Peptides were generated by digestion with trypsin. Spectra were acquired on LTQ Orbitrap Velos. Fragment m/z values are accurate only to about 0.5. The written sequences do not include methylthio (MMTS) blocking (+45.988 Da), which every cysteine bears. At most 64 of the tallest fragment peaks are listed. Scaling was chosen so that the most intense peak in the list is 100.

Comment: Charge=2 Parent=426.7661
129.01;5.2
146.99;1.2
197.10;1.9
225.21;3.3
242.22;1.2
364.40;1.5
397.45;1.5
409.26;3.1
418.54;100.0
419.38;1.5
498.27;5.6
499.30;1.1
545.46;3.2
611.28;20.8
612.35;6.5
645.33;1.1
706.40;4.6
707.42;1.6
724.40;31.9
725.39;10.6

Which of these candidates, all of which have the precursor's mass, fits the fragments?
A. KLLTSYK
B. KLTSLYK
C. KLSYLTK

KLLTSYK, option A. Number of matched b and y ions: 7 for A, 5 for B and 5 for C.

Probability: 0.90
Peak assignments: 498.27 y4 | 611.28 y5 | 724.40 y6 | 242.22 b2 | 129.01 y1-H2O | 225.21 b2-NH3 | 499.30 y4 isotope | 612.35 y5 isotope | 725.39 y6 isotope